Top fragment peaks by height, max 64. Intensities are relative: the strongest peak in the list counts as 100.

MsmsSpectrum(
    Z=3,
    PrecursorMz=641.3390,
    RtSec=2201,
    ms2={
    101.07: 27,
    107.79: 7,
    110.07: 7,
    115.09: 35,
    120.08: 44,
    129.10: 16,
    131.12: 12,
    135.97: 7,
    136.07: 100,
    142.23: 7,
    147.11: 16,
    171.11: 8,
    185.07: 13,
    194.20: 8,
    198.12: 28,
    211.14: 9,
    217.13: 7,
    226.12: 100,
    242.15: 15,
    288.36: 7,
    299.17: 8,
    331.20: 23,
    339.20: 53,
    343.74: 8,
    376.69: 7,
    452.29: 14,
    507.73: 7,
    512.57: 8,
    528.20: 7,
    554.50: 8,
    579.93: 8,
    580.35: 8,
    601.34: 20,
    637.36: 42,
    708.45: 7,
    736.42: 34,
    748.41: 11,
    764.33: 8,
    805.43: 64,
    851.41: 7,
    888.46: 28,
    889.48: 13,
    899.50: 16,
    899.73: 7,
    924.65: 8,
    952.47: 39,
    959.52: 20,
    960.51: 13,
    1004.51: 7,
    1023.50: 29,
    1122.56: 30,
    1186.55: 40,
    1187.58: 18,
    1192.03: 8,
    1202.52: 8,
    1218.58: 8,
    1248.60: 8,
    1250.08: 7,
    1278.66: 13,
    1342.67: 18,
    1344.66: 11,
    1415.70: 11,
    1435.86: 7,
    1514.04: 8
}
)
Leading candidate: PQLLQGVYAM[+15.9949]GFNRPSK
ID confidence: 0.99
Precursor error: +3.7 ppm
Backbone bonds with an ion: 13 of 16
Order taken from the database: P1-Q2, N13-R14, P15-S16
Peak labels: 101.07: imm. Q, 120.08: imm. F, 129.10: y1-H2O, 136.07: imm. Y, 147.11: y1, 198.12: a2, 226.12: b2, 242.15: internal QL, 299.17: internal LQG, 331.20: y3, 339.20: b3, 452.29: b4, 580.35: b5, 601.34: y5, 637.36: b6, 736.42: b7, 748.41: y6, 805.43: y7, 888.46: b16++, 899.50: b8, 952.47: y8, 1023.50: y9, 1122.56: y10-CH4SO, 1186.55: y10, 1278.66: y12-CH4SO, 1342.67: y12

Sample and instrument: The sample under study is from Homo sapiens. Proteins were cut into peptides with trypsin. Fragmentation mode: HCD.